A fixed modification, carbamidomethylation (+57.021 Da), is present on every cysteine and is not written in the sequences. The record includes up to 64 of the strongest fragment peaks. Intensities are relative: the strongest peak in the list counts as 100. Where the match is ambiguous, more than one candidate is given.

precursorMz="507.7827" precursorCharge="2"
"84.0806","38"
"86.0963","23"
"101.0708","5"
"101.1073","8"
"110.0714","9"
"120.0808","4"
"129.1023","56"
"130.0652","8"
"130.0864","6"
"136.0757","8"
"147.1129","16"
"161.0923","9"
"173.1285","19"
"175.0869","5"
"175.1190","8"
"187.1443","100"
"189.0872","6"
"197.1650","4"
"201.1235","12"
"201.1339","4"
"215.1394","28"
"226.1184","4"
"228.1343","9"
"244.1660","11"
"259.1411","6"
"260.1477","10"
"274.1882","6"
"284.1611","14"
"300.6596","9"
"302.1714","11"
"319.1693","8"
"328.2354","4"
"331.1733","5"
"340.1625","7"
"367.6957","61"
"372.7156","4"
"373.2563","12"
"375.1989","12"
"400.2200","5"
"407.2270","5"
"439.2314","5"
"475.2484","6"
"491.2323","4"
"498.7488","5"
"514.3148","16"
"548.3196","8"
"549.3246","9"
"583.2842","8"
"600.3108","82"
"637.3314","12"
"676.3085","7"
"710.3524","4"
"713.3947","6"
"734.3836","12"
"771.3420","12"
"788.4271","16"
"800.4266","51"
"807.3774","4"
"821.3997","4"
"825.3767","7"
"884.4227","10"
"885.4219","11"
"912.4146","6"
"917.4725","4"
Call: TLSLPQNNK
Match confidence: confident
Other contenders: n/a
Molecular formula: C43H75N13O15
Intensity explained: 58%
Bonds covered: 5 of 8
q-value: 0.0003
Precursor neutral mass: 1013.551 Da
Stretches of unproven order: T1-L2, P5-Q6
Peaks accounted for: 147.1129 = y1 +K; 375.1989 = y3 +NN; 600.3108 = y5 +PQ; 300.6596 = y5²⁺; 713.3947 = y6 +L; 800.4266 = y7 +S; 215.1394 = b2 +TL; 302.1714 = b3 +S; 129.1023 = y1-H2O; 130.0864 = y1-NH3; 583.2842 = y5-NH3; 284.1611 = b3-H2O; 187.1443 = a2; 173.1285 = int. LS-CO; 201.1235 = int. LS; 226.1184 = int. PQ; 340.1625 = int. PQN; 84.0806 = Imm-K-NH3; 86.0963 = Imm-L/I; 101.0708 = Imm-Q; 101.1073 = Imm-K

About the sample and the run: This sample is of Prevotella intermedia ATCC 25611 = DSM 20706 origin. Sample conditions: strain: ATCC 25611. Protein digestion was performed with trypsin. The data come from Orbitrap Fusion Lumos.